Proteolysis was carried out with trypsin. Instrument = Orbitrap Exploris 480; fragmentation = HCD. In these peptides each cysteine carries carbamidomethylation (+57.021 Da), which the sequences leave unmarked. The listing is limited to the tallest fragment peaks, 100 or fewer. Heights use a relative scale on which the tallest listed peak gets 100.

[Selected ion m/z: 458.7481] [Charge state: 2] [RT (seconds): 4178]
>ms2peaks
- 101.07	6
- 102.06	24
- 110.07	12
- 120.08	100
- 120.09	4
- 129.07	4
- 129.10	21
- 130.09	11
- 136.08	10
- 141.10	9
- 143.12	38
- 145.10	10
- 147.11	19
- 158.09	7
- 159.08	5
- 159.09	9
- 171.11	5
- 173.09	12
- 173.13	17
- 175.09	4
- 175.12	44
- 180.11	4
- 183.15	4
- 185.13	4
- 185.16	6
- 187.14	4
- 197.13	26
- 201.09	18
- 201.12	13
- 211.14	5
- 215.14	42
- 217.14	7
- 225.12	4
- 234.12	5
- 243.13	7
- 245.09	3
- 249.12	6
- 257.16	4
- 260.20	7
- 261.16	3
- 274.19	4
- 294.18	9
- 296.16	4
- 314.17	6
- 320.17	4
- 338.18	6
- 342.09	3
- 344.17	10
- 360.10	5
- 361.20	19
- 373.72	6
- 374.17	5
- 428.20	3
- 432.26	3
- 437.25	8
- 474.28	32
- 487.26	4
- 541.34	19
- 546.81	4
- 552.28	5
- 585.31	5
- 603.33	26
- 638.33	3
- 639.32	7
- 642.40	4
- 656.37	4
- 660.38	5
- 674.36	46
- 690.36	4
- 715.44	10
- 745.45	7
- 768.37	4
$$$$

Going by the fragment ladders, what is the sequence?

The precursor's neutral mass is 915.482 Da, given m/z 458.7481 and charge 2+.

y series, read from the C-terminus, beginning at water plus a proton (19.018):
y1 175.12: +156.10 = R
y2 361.20: +186.08 = W
y3 474.28: +113.08 = L/I
y4 603.33: +129.05 = E
y5 674.36: +71.03 = A
Intact peptide (MH+) less the final y ion: 242.13 = a gap consistent with E + L/I, or K + N

b-ion series, N-terminus onward, starting at 1.007 (a proton):
b2 243.13: +242.12 = a gap consistent with E + L/I, or K + N
b3 314.17: +71.04 = A

Sequence with mass gaps: {242.12}AELWR. Mass does not tell L from I, so L stands for either.

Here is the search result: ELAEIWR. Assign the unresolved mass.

242.12 = EL (calculated 242.127)
Total: 915.481 Da calculated, 915.482 Da from the precursor.

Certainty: confident
Annotation: 674.36 y5, 175.12 y1, 215.14 a2, 474.28 y3, 603.33 y4, 102.06 a1, 361.20 y2, 344.17 y2-17, 159.09 imm W, 243.13 b2, 158.09 y1-17, 314.17 b3, 585.31 y4-18, 225.12 b2-18, 296.16 b3-18